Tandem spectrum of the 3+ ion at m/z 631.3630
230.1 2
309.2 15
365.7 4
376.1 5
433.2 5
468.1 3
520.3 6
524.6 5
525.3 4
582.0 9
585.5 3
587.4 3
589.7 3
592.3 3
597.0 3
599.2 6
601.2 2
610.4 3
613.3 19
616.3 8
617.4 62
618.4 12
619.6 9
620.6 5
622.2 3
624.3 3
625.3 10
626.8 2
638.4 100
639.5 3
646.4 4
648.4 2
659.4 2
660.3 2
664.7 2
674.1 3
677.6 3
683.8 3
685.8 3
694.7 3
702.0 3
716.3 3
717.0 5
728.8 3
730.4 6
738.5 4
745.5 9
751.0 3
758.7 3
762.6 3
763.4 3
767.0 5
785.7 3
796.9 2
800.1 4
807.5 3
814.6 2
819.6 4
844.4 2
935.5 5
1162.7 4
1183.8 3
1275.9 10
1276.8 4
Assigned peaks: 309.2 y(4)^2; 365.7 y(5)^2; 376.1 y(1); 433.2 y(2); 520.3 y(3); 582.0 b(8)^2; 617.4 y(4); 625.3 precursor-18^3; 638.4 b(9)^2; 646.4 b(4); 844.4 y(6); 935.5 b(6); 1162.7 b(8); 1275.9 b(9); 1276.8 b(9) M+1
Sequences that fit:
1) (tmt)-VLGFC(cam)Q(deam)LNLPSGK(tmt), probability 0.95
Chemical formula: C80[13C]8H144N18[15N]2O23S; Calculated mass: 1891.0643 Da; Mass error: +1.5 ppm; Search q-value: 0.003; Protein: Sodium/potassium-transporting ATPase subunit alpha-2 (ATP1A2, P50993); Protein's organism: Homo sapiens

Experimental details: The sample was obtained from Homo sapiens. Digest: trypsin. Spectra were recorded on Orbitrap Fusion using CID fragmentation. Fragment m/z values are accurate only to about 0.5.